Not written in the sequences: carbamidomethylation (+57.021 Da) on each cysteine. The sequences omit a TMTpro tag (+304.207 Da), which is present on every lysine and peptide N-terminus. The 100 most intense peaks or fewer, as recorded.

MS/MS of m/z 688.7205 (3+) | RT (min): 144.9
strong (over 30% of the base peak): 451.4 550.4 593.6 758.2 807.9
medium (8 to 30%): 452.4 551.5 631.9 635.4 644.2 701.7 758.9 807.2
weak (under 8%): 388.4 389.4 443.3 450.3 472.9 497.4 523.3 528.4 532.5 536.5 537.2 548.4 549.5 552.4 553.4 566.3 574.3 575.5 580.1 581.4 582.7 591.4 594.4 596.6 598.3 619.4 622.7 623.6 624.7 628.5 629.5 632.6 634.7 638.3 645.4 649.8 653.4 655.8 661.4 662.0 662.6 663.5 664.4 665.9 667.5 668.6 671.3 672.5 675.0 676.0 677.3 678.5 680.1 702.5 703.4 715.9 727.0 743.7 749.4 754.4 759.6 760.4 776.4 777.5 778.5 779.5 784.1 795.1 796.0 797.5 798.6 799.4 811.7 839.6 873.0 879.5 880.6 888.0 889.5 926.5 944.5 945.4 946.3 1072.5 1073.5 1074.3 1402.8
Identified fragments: 451.4 [y1], 550.4 [y2], 663.5 [y3], 778.5 [y4], 879.5 [y5], 715.9 [y9²⁺], 797.5 [b4], 944.5 [b5], 1072.5 [b6], 593.6 [b7²⁺], 644.2 [b8²⁺], 701.7 [b9²⁺], 758.2 [b10²⁺], 532.5 [y2-H2O], 926.5 [b5-H2O], 807.2 [y11-H2O²⁺ or b11²⁺], 452.4 [y1 13C], 551.5 [y2 13C]
Proposed peptides:
  EAEYFQLTDLVK [99%]
Theoretical neutral mass: 2063.1436 Da
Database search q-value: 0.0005
Protein match: BTB/POZ domain-containing protein KCTD8 (KCTD8, Q6ZWB6)
Residues: 133-144
Observed mass: 2063.140 Da

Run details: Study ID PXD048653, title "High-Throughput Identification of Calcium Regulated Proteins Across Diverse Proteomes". The analysed material came from Homo sapiens. Protease: trypsin. Precursors were fragmented using CID; instrument: Orbitrap Eclipse. Fragments were measured at unit resolution, so match them within 0.5 m/z.